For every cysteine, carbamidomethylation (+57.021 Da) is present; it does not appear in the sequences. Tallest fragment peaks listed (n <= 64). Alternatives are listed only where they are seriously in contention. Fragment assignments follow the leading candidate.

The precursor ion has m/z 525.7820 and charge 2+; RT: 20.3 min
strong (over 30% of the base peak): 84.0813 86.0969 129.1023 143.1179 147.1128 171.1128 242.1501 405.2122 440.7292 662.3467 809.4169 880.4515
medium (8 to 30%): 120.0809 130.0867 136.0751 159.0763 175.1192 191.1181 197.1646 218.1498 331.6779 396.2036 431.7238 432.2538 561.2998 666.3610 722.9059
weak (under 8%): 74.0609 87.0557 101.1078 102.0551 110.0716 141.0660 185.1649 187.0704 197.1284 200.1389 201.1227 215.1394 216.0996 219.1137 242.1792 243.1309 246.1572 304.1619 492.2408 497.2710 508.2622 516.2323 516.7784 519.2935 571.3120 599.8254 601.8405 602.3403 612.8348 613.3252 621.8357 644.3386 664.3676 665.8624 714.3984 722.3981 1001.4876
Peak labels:
| m/z | ion |
|---|---|
| 175.1192 | y1 +R |
| 304.1619 | y2 +E |
| 432.2538 | y3 +K |
| 561.2998 | y4 +E |
| 662.3467 | y5 +T |
| 331.6779 | y5++ |
| 809.4169 | y6 +F |
| 405.2122 | y6++ |
| 880.4515 | y7 +A |
| 440.7292 | y7++ |
| 497.2710 | y8++ +L |
| 171.1128 | b2 +GL |
| 242.1501 | b3 +A |
| 644.3386 | y5-H2O |
| 396.2036 | y6-H2O++ |
| 431.7238 | y7-H2O++ |
| 143.1179 | a2 |
| 516.7784 | prec-H2O++ |
| 191.1181 | int AF-CO |
| 219.1137 | int AF |
| 74.0609 | imm. T |
| 84.0813 | imm. K-NH3 |
| 86.0969 | imm. L/I |
| 101.1078 | imm. K |
| 102.0551 | imm. E |
| 120.0809 | imm. F |
Best match: GLAFTEKER
How sure: 99%
PTMs: none
Theoretical neutral mass: 1049.5506 Da
Mass error: -1.1 ppm
Matched intensity: 67%
Cleavages seen: 8 of 8
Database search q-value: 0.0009

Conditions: Proteins were digested with trypsin. Instrument = Q Exactive HF.